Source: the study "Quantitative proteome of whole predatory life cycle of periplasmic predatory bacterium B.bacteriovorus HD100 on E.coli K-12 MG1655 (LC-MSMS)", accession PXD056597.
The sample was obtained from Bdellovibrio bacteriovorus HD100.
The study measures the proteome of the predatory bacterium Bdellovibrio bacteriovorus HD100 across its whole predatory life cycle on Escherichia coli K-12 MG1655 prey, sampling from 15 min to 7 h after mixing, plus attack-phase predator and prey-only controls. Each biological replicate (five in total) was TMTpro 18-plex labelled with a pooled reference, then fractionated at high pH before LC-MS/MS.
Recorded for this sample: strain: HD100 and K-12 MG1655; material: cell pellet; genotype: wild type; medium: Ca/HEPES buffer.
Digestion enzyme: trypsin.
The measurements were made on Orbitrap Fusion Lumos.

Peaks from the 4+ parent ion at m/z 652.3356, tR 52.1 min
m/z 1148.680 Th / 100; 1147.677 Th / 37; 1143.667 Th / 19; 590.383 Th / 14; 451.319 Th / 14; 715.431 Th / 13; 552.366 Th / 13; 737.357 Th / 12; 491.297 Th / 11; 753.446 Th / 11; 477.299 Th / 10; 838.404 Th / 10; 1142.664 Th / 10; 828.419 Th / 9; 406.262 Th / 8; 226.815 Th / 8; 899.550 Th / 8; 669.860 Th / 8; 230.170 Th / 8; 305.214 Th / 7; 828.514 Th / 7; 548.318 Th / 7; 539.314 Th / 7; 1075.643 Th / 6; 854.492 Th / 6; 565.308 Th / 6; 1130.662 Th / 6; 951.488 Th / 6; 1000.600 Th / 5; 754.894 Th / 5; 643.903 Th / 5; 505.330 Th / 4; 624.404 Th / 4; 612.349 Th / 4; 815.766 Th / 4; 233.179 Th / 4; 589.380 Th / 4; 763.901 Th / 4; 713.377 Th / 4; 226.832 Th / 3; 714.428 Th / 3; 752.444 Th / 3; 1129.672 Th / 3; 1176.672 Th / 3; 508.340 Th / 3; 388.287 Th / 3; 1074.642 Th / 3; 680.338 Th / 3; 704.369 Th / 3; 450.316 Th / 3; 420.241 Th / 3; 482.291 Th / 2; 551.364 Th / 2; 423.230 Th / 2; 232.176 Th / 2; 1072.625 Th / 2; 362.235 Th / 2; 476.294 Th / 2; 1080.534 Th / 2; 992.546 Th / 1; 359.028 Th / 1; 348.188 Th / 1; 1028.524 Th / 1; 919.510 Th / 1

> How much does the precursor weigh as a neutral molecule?
2605.313 Da; that is (m/z − 1.00728) times 4.

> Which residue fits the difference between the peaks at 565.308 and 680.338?
Peak-to-peak difference 115.030; matches aspartate (D), residue mass 115.027.

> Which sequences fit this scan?
- [TMTpro]-DEK[TMTpro]NQDSTELTGDINYR: very high, 99%

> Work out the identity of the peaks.
565.308 → y4
680.338 → y5
737.357 → y6
838.404 → y7
951.488 → y8
1080.534 → y9
420.241 → b1
491.297 → b3++
548.318 → b4++
612.349 → b5++
669.860 → b6++
713.377 → b7++
763.901 → b8++
828.419 → b9++
482.291 → b3-H2O++
539.314 → b4-H2O++
704.369 → b7-H2O++
754.894 → b8-H2O++
305.214 → whole tag

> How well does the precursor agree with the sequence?
Against the calculated m/z of 652.3352, the error is +0.6 ppm.

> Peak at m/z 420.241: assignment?
At m/z 420.241 the ion is b1, which denotes the first residue (D), charge 1+.

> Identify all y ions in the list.
y4, y5, y6, y7, y8 and y9.

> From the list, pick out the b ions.
b1, b3, b4, b5, b6, b7, b8 and b9.